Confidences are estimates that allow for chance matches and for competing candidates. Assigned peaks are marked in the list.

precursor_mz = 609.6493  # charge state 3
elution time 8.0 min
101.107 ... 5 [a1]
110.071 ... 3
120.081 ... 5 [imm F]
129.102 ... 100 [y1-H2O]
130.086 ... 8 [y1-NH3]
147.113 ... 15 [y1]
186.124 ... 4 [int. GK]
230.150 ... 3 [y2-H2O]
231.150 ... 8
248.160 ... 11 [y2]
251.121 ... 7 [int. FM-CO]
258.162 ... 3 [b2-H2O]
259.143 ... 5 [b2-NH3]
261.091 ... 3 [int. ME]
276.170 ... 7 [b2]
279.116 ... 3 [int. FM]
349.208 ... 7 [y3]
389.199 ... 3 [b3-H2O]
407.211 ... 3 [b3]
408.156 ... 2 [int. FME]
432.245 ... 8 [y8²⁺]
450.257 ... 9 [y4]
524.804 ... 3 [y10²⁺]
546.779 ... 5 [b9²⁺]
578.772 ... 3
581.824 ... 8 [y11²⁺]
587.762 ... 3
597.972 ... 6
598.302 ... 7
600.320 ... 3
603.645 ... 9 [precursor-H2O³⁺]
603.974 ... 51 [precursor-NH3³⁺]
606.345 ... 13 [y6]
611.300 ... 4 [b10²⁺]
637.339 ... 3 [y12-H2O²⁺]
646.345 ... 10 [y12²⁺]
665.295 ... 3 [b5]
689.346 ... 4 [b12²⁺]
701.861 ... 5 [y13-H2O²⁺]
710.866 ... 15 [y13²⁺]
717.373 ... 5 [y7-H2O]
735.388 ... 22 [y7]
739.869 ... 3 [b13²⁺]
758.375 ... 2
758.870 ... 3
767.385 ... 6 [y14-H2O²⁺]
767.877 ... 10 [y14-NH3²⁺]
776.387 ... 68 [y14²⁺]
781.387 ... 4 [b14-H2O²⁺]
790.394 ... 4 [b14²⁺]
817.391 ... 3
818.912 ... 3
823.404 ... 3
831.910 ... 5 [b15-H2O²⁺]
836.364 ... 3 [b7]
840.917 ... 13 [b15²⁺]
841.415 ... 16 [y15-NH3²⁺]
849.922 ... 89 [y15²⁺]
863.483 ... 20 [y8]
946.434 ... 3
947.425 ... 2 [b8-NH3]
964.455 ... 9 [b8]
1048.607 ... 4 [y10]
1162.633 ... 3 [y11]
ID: KFMEENGKKEGVTTTK (99%)
Modified residues: none
Formula: C78H131N21O27S
Theoretical neutral mass: 1825.9244 Da
Error: +0.9 ppm
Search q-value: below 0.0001
Protein match: Peptidyl-prolyl cis-trans isomerase (Amuc_1282, B2URM2)
Protein positions: 127-142
Observed mass: 1825.926 Da

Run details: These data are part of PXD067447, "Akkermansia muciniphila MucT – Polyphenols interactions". The biological source of the sample is Akkermansia muciniphila ATCC BAA-835. Sample conditions: strain: MucT (ATCC BAA-835); material: cells; medium: basal medium; treatment: vehicle control; time: 12 h. Proteins were proteolysed with trypsin. Fragmentation by HCD; spectra measured on Orbitrap Exploris 480.